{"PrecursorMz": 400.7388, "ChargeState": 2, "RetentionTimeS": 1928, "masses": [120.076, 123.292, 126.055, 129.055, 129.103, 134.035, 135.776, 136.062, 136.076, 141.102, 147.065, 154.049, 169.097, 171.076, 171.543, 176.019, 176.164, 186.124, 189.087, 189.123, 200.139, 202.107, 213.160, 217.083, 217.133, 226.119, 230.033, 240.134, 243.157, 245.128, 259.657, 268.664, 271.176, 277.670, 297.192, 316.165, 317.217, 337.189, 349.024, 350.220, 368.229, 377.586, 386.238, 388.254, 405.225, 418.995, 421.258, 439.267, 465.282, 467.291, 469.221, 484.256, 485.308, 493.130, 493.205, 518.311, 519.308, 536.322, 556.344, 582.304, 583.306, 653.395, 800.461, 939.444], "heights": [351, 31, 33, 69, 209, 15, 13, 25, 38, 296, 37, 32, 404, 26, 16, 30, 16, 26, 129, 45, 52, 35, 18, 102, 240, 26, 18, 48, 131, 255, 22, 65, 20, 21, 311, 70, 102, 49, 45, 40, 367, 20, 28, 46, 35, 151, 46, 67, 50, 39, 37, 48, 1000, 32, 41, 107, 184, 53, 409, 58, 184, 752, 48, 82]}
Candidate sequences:
* FPAPAKAV: 0.99
Chemical formula: C39H61N9O9
Calculated mass: 799.4592 Da
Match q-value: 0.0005
Source protein: Nuclear pore membrane glycoprotein 210 (NUP210, Q8TEM1)
Position in protein: 965-972
Species: Homo sapiens
Order not fixed by the main ion series: A7-V8
Peaks accounted for: 141.102: int PA-CO | 169.097: int PA | 189.123: y2 | 200.139: int AK | 217.133: a2 | 240.134: int APA | 243.157: y5 2+ | 245.128: b2 | 271.176: int AKA | 297.192: int PAK | 316.165: b3 | 317.217: y3 | 337.189: int PAPA | 368.229: int APAK | 388.254: y4 | 465.282: int PAPAK | 484.256: b5 | 485.308: y5 | 536.322: int PAPAKA | 556.344: y6 | 653.395: y7 | 800.461: parent

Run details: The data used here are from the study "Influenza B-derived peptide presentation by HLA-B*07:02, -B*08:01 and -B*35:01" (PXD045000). The sample analysed here came from Homo sapiens. Sample conditions: strain: C1R.B*35:01; material: B-lymphoblastoid cells; genotype: transfected with HLA-B*35:01; treatment: uninfected; extract: HLA class I peptides immunopurified with W6/32 antibody; fraction: pool 2. Protease treatment was omitted before the peptides were measured. Instrument | Q Exactive.